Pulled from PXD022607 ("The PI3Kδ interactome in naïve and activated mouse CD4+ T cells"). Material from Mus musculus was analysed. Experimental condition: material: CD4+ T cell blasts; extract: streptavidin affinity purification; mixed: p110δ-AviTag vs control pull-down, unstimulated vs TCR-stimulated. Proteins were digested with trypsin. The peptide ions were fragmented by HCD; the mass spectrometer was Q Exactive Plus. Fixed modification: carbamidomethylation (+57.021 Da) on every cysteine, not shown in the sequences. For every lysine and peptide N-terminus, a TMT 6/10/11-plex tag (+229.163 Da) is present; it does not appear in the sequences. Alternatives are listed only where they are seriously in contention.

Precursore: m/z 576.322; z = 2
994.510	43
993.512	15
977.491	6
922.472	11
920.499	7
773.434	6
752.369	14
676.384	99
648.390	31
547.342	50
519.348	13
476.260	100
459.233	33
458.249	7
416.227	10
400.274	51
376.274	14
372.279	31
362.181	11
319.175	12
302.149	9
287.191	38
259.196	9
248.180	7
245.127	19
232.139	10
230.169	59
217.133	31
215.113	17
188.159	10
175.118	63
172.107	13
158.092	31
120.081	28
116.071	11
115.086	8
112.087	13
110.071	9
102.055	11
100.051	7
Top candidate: GIFEPFGR
ID confidence: 0.99
Modifications: only the fixed ones
Matched intensity: 82%
Protein: RNA-binding protein 39 (Rbm39, Q8VH51)
Organism: Mus musculus
Order taken from the database: none
Annotated peaks: 476.260 y4, 676.384 b4, 175.118 y1, 230.169 tag ion, 400.274 b2, 547.342 b3, 287.191 b1, 459.233 y4-NH3, 158.092 y1-NH3, 648.390 a4, 372.279 a2, 217.133 int PF-CO, 120.081 Imm-F, 245.127 int PF, 215.113 y2-NH3, 752.369 y6, 112.087 Imm-R-NH3, 519.348 a3, 362.181 y3-NH3, 102.055 Imm-E, 232.139 y2, 259.196 a1, 302.149 int PFG, 920.499 b6, 458.249 y4-H2O, 773.434 b5